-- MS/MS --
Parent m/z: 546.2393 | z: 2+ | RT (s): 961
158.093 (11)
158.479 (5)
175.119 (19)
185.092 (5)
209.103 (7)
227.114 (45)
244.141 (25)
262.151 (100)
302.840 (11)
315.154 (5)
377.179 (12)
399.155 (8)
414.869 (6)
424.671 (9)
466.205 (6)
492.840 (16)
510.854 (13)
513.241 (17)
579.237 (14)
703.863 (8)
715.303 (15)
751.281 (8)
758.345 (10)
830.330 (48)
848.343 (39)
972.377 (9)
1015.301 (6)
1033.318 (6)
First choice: SRPGDSDDSR, very high, 99%
Mods: none; Chemical formula: C40H66N16O20; Bond coverage: 6 of 9; Species: Homo sapiens; Stretches of unproven order: S1-R2, G4-D5, S6-D7
Peak annotations: y1-NH3 = 158.09 | y1 = 175.12 | b2-NH3 = 227.11 | b2 = 244.14 | y2 = 262.15 | y3 = 377.18 | y8++ = 424.67 | b5 = 513.24 | y5 = 579.24 | b7 = 715.30 | y7 = 751.28 | b8 = 830.33 | y8 = 848.34

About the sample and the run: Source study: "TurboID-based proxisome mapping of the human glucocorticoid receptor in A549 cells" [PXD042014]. Origin (species): Homo sapiens. Peptides were produced with trypsin as the protease. Peptides were fragmented with HCD and the spectra were recorded on Q Exactive HF.